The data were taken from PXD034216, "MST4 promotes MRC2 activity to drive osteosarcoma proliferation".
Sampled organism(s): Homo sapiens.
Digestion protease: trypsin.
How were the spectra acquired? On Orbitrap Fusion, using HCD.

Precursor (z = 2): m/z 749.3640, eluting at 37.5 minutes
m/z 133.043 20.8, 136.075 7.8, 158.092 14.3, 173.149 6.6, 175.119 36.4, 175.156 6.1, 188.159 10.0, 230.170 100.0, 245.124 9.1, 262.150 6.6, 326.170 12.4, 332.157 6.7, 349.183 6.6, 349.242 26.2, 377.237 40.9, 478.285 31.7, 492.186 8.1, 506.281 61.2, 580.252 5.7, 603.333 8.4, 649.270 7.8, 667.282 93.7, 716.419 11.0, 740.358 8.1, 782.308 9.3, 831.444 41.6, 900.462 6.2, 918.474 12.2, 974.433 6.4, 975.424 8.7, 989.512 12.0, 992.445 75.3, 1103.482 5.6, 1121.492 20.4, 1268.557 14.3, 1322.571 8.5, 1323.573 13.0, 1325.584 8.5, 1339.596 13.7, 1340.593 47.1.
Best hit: (tmt)-FEPLDSAC(cam)SSR
ID confidence: firm, 99%
PTMs: a TMT 6/10/11-plex tag on the N-terminus and carbamidomethylation on C8
Formula: C60[13C]4H101N16[15N]O22S
Theoretical neutral mass: 1496.7132 Da
Share of listed intensity explained: 84%
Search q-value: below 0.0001
Precursor neutral mass: 1496.713 Da
Residues whose order the peaks leave open: none
Ions assigned: whole tag (230.170); y6 (667.282); y9 (992.445); b2 (506.281); b5 (831.444); b1 (377.237); y1 (175.119); a2 (478.285); a1 (349.242); immonium C(cam) (133.043); y10 (1121.492); y1-NH3 (158.092); internal PLD (326.170); b6 (918.474); b7 (989.512); b4 (716.419); y7 (782.308); y2-NH3 (245.124); y9-NH3 (975.424); b3 (603.333); y4-NH3 (492.186); parent-H2O^2 (740.358); y6-H2O (649.270); y3-NH3 (332.157); y2 (262.150); y3 (349.183); y9-H2O (974.433); b6-H2O (900.462); y5 (580.252); y10-H2O (1103.482)